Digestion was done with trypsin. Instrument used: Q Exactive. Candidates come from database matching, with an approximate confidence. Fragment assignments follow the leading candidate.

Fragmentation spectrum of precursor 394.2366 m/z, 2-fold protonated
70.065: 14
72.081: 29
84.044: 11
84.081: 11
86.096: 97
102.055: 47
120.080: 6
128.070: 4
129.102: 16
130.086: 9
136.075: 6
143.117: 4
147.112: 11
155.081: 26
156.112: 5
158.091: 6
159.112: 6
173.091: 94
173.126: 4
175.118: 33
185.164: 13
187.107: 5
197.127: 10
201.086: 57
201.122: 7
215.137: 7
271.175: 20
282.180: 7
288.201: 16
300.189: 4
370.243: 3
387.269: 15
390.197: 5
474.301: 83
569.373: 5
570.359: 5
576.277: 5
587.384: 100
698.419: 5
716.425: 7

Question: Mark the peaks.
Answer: y1 (175.118) | y2 (288.201) | y3 (387.269) | y4 (474.301) | y5 (587.384) | y6 (716.425) | b2 (201.086) | y1-NH3 (158.091) | y2-NH3 (271.175) | y3-NH3 (370.243) | y5-H2O (569.373) | y5-NH3 (570.359) | y6-H2O (698.419) | a2 (173.091) | internal SV-CO (159.112) | internal LS-CO (173.126) | internal SV (187.107) | internal LS (201.122) | internal LSV-H2O (282.180) | internal LSV (300.189) | V immonium (72.081) | E-H2O immonium (84.044) | L/I immonium (86.096) | E immonium (102.055)

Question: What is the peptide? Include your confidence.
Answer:
1. AELSVLR | high, 99%

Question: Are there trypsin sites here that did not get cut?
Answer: None.

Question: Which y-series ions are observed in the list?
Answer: y1, y2, y3, y4, y5 and y6.

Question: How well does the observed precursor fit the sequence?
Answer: The mass error is -1.7 ppm, as the calculated m/z is 394.2373.

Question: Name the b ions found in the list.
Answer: b2.